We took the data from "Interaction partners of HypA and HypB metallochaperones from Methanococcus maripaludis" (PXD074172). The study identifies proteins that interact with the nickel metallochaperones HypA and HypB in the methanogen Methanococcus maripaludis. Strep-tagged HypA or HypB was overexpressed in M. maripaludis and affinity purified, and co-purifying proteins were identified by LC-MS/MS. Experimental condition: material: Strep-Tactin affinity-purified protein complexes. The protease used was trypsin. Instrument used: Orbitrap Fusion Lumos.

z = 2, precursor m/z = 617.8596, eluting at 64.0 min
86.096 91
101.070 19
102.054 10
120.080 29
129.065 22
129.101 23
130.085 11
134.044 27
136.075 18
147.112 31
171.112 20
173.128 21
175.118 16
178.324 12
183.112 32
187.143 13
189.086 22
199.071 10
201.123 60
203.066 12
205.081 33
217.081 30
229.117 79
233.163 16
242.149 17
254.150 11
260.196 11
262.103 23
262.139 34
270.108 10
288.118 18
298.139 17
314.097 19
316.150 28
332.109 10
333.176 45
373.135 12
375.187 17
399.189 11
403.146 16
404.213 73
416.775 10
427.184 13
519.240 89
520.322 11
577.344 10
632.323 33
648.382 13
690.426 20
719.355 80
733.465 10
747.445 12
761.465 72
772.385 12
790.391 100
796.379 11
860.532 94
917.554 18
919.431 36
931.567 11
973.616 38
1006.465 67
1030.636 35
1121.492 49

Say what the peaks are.
860.532 b9 | 86.096 L/I immonium | 761.465 b8 | 973.616 b10 | 1030.636 b11 | 205.081 y2 | 134.044 y1 | 262.103 y3 | 690.426 b7 | 171.112 b2 | 375.187 y4 | 242.149 internal GLA | 520.322 b5 | 733.465 a8 | 577.344 b6

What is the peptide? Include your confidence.
IGVIHGLAVLGAD [very strong, 99%]